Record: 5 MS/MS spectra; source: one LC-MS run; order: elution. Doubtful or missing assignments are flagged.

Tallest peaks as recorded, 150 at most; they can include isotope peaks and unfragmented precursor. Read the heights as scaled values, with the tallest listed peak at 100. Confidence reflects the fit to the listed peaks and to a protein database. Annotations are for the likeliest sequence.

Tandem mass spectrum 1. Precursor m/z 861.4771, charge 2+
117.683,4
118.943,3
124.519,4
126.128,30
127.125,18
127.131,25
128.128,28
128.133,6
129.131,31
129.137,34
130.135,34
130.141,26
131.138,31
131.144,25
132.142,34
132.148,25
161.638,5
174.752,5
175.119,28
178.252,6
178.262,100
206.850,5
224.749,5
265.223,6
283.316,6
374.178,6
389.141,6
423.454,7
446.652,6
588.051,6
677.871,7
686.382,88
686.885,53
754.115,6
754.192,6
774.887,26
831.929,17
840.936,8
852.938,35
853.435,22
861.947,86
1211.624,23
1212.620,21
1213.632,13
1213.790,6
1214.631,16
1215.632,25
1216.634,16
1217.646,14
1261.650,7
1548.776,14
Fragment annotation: none
Assignment: unassigned

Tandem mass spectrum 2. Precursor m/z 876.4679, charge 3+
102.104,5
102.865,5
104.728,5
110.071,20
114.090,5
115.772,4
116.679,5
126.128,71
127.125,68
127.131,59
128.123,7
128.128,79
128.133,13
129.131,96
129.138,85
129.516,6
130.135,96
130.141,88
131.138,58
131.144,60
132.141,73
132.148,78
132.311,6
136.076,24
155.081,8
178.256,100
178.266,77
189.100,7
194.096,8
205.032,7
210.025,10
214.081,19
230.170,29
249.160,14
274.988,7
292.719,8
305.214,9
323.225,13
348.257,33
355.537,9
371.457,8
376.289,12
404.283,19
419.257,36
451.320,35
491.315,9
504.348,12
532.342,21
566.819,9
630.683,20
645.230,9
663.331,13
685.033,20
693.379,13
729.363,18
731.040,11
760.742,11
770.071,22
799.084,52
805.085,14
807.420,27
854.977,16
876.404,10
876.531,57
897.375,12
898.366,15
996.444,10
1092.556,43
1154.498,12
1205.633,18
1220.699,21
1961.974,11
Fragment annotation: 110.071 [imm. H], 126.128 [tag reporter], 127.125 [tag reporter], 127.131 [tag reporter], 128.123 [tag reporter], 128.128 [tag reporter], 128.133 [tag reporter], 129.131 [tag reporter], 129.138 [tag reporter], 130.135 [tag reporter], 130.141 [tag reporter], 131.138 [tag reporter], 131.144 [tag reporter], 132.141 [tag reporter], 132.148 [tag reporter], 136.076 [imm. Y], 305.214 [tag ion], 376.289 [a1], 404.283 [b1], 491.315 [b2], 663.331 [b10-NH3^2], 693.379 [b4], 729.363 [b11^2], 807.420 [b5], 1092.556 [b8], 1205.633 [b9]
Assignment: (tmtpro)-VSSDNVADLHDK(tmtpro)YSSVSVP
Estimated confidence: moderate, 80%

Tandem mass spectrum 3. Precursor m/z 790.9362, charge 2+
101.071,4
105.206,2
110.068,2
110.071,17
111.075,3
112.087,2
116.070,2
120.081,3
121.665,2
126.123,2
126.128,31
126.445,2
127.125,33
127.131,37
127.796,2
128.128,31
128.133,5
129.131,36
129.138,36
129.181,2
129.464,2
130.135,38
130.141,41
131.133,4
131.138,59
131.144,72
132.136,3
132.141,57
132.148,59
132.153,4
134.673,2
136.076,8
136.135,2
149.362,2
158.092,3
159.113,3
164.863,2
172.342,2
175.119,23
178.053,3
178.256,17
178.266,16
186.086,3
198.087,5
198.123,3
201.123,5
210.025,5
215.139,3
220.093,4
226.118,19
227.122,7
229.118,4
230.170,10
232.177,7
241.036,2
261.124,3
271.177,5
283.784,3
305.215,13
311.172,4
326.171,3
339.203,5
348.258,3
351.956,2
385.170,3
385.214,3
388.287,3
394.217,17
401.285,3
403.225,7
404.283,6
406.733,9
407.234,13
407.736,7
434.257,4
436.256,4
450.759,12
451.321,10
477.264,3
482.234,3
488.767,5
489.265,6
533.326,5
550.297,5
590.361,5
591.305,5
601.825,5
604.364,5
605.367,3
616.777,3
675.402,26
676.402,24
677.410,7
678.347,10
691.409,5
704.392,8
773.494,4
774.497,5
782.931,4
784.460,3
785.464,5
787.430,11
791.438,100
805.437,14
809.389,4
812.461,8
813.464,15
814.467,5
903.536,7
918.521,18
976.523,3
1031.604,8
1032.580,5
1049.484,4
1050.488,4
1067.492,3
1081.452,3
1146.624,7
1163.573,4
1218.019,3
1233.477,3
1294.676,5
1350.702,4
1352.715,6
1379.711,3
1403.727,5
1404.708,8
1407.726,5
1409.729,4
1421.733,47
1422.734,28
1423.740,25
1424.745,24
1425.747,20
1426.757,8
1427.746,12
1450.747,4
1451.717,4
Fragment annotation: none
Assignment: none found

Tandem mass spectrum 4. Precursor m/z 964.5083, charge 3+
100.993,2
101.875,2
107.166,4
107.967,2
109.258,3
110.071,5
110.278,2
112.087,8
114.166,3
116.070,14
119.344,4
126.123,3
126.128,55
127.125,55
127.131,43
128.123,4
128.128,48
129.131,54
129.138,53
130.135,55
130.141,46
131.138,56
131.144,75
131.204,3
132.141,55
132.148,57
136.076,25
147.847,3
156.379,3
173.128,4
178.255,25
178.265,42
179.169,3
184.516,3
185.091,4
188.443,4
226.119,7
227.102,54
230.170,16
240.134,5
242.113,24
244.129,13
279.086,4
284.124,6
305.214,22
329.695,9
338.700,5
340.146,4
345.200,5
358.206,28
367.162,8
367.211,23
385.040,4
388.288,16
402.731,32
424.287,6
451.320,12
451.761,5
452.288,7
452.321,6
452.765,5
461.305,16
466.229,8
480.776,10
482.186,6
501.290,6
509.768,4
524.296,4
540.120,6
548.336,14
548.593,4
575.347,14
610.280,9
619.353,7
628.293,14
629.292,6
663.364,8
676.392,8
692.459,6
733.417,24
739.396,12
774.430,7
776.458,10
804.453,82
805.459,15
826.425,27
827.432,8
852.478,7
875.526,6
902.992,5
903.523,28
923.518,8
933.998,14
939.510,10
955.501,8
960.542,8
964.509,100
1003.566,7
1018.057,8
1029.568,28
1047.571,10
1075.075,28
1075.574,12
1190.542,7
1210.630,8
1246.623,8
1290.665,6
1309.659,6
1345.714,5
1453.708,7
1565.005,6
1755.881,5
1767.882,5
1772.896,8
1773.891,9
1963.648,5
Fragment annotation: 110.071 [imm. H], 126.123 [tag reporter], 126.128 [tag reporter], 127.125 [tag reporter], 127.131 [tag reporter], 128.123 [tag reporter], 128.128 [tag reporter], 129.131 [tag reporter], 129.138 [tag reporter], 130.135 [tag reporter], 130.141 [tag reporter], 131.138 [tag reporter], 131.144 [tag reporter], 132.141 [tag reporter], 132.148 [tag reporter], 136.076 [imm. Y], 305.214 [tag ion], 451.320 [y1], 452.321 [y1+i], 676.392 [b4], 692.459 [y3], 733.417 [b5], 852.478 [y4], 964.509 [parent^3]
Assignment: (tmtpro)-NLSGGYLHIYESQLC(cam)C(cam)QLK(tmtpro)
Estimated confidence: low, 45%

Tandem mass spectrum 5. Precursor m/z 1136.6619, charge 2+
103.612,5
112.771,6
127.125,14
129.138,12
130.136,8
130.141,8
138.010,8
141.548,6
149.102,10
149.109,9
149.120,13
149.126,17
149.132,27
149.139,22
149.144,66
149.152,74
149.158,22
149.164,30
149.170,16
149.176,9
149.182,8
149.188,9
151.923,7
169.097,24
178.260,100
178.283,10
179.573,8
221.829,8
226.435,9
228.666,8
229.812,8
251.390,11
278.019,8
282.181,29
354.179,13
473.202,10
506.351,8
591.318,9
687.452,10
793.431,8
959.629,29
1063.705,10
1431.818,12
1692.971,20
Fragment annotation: none
Assignment: no reliable match

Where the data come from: Sample from Mus musculus. Sample details: material: heart. The protein sample was treated with trypsin for digestion. Instrument: Orbitrap Fusion Lumos (fragmentation by HCD).